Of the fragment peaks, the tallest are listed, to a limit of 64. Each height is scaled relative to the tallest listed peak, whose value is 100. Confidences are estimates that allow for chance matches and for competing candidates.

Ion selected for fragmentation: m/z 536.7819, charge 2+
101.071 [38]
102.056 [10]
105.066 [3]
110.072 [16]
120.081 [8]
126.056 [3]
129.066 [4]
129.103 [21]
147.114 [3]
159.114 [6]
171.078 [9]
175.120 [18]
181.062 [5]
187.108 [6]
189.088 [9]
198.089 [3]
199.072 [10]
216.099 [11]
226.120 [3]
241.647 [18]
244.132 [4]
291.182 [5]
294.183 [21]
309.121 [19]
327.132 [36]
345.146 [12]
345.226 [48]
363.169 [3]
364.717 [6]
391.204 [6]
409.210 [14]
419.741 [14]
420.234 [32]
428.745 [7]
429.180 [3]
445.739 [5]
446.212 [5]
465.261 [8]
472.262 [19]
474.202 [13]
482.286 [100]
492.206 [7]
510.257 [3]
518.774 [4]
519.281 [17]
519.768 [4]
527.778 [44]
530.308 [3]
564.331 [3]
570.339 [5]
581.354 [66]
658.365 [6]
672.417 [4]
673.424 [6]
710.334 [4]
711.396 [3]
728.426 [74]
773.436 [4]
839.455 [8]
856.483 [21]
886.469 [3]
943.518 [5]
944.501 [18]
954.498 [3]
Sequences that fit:
#1 ESQFVHGLR - 99%
Mods: none | Monoisotopic mass: 1071.5461 Da | Precursor mass error: +2.9 ppm | Intensity explained: 74% | Backbone bonds with an ion: 7 of 8 | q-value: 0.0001 | Protein match: Acetylglutamate kinase (argB, A0A8S0XVE9) | Residues: 81-89 | Precursor neutral mass: 1071.549 Da
Labelled peaks: 101.071 [Q immonium], 102.056 [a1], 110.072 [H immonium], 120.081 [F immonium], 175.120 [y1], 189.088 [a2], 198.089 [int SQ-H2O], 199.072 [b2-H2O], 216.099 [int SQ], 241.647 [y4^2+], 291.182 [y5^2+], 327.132 [b3-H2O], 345.146 [b3], 345.226 [y3], 363.169 [int SQF], 364.717 [y6^2+], 420.234 [y7-NH3^2+], 428.745 [y7^2+], 465.261 [y4-NH3], 472.262 [y8^2+], 474.202 [b4-H2O], 482.286 [y4], 492.206 [b4], 527.778 [precursor-H2O^2+], 564.331 [y5-NH3], 581.354 [y5], 710.334 [b6-H2O], 711.396 [y6-NH3], 728.426 [y6], 839.455 [y7-NH3], 856.483 [y7], 943.518 [y8]

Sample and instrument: This one is from Acididesulfobacillus acetoxydans. Sample details: strain: DSM 29876; material: cells; medium: anoxic basal medium with glycerol and yeast extract; time: mid-exponential phase; treatment: sulfate as electron acceptor (20 mM sulfate). Proteolysis was carried out with trypsin. Data were collected with HCD fragmentation on Orbitrap Exploris 480.